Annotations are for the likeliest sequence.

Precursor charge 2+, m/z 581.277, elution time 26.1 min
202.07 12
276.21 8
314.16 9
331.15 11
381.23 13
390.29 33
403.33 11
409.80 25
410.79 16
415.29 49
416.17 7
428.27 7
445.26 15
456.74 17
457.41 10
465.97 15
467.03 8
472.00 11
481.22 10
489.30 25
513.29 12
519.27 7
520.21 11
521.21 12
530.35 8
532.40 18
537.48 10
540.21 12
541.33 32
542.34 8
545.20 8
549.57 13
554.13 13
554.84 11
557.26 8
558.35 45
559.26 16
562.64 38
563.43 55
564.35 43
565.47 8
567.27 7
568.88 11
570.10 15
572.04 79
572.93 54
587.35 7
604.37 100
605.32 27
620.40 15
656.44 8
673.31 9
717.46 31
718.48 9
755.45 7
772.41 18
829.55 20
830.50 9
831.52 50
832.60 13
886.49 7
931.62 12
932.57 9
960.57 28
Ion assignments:
* 276.21 = y2 +TR
* 390.29 = y3 +N
* 489.30 = y4 +V
* 604.37 = y5 +D
* 717.46 = y6 +I
* 831.52 = y7 +N
* 960.57 = y8 +E
* 202.07 = b2 +SN
* 331.15 = b3 +E
* 445.26 = b4 +N
* 558.35 = b5 +I
* 673.31 = b6 +D
* 772.41 = b7 +V
* 886.49 = b8 +N
* 587.35 = y5-NH3
* 314.16 = b3-NH3
* 428.27 = b4-NH3
* 541.33 = b5-NH3
* 755.45 = b7-NH3
* 530.35 = a5
* 572.04 = p-H2O²⁺
* 542.34 = b5-NH3 M+1
* 559.26 = b5 M+1
* 605.32 = y5 M+1
* 718.48 = y6 M+1
* 832.60 = y7 M+1
Matches:
1. SNENIDVNTR (confidence 0.99)
Mods: none
Calculated monoisotopic mass: 1160.5422 Da
Backbone bonds with an ion: 7 of 9
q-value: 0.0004
Order not shown by the fragments: S1-N2, T9-R10

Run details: Sample origin: Clostridioides difficile 050-P50-2011. The study examines how Clostridioides difficile adapts to iron limitation and what role the ferric uptake regulator Fur plays, using transcriptomics, proteomics and metabolomics. Wild type and a fur mutant were grown in minimal medium with low (0.2 µM) or high (15 µM) iron and harvested in exponential phase. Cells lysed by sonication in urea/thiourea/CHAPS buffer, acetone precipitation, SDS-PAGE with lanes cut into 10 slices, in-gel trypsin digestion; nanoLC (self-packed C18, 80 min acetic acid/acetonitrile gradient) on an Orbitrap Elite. Peptides were generated by digestion with trypsin. Spectra were recorded on LTQ Orbitrap Elite using CID fragmentation. The fragment scans are low resolution (about ±0.5 m/z).